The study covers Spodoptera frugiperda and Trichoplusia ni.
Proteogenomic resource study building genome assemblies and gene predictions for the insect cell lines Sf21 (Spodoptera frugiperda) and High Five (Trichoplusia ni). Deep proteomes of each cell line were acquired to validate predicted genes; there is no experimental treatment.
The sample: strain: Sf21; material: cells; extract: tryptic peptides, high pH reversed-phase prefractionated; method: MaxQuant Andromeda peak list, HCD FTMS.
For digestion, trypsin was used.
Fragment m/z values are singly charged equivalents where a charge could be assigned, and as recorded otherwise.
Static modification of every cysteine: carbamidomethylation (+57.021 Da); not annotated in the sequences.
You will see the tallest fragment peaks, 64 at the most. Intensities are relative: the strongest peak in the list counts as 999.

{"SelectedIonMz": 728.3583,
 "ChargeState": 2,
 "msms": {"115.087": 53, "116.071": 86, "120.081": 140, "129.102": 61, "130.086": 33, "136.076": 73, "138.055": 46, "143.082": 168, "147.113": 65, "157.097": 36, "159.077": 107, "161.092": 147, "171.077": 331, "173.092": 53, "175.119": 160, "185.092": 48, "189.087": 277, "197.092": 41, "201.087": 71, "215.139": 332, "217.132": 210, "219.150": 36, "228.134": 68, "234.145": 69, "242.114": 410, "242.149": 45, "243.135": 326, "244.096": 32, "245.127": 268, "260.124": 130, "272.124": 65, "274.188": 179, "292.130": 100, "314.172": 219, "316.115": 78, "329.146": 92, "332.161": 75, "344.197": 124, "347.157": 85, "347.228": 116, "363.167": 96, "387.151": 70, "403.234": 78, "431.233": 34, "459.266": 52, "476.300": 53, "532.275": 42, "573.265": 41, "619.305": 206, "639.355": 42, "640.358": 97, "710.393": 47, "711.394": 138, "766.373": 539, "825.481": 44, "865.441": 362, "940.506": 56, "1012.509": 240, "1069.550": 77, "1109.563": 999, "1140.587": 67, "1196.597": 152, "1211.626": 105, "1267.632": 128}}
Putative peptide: STASPFVFSEEVR (99%)
Mods: none
Explained intensity: 64%
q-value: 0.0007
Specificity: one end was not made by the enzyme
Order taken from the database: S1-T2
Identified fragments: imm(F) = 120.081 | int(SP-CO) = 157.097 | int(AS) = 159.077 | a_2 = 161.092 | b_2-H2O = 171.077 | int(TA) = 173.092 | y_1 = 175.119 | int(SP) = 185.092 | b_2 = 189.087 | int(PF-CO) = 217.132 | b_3-H2O = 242.114 | int(PF) = 245.127 | b_3 = 260.124 | y_2 = 274.188 | b_4-H2O = 329.146 | int(SPF) = 332.161 | int(PFV) = 344.197 | b_4 = 347.157 | y_3 = 403.234 | y_4 = 532.275 | b_6-H2O = 573.265 | y_5 = 619.305 | y_6 = 766.373 | y_7 = 865.441 | y_8 = 1012.509 | y_9 = 1109.563 | y_10 = 1196.597 | y_11 = 1267.632